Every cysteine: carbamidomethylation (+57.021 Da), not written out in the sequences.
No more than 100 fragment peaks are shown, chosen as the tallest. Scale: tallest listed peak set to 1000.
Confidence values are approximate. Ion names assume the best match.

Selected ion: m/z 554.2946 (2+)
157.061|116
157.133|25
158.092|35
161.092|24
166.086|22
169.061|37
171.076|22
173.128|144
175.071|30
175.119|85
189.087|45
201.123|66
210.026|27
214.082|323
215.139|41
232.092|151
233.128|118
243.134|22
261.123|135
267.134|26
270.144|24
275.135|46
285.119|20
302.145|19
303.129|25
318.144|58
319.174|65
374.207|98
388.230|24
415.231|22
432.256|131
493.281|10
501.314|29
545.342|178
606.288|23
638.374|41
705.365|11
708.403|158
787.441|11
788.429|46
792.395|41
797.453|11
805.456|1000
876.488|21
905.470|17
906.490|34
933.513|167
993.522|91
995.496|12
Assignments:
y1 +R: 175.119
y3 +GS: 319.174
y4 +L: 432.256
y5 +L: 545.342
y6 +Y: 708.403
y7 +P: 805.456
y8 +A: 876.488
y9 +G: 933.513
b2 +SS: 175.071
b3 +G: 232.092
b4 +A: 303.129
y1-NH3: 158.092
y3-NH3: 302.145
y4-NH3: 415.231
y7-H2O: 787.441
y7-NH3: 788.429
b2-H2O: 157.061
b3-H2O: 214.082
b4-H2O: 285.119
a4: 275.135
internal PY-CO: 233.128
internal PY: 261.123
internal PYL: 374.207
Proposed sequence: SSGAPYLLGSR, almost certain
Elemental formula: C48H78N14O16
Theoretical neutral mass: 1106.5720 Da
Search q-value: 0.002
Observed mass: 1106.575 Da
Termini: one end was not made by the enzyme
Order not fixed by the main ion series: G9-S10

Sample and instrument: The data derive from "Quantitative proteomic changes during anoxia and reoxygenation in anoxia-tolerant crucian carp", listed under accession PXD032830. The study asks how the proteome of the anoxia-tolerant crucian carp responds to anoxia and reoxygenation. Brain, heart and liver from fish kept in normoxia, five days of anoxia, or five days of anoxia plus one day of reoxygenation (six fish per group) were analysed by label-free proteomics. Recorded for this sample: organism: Carassius carassius. The digest was prepared with trypsin. The peptides were measured on Q Exactive.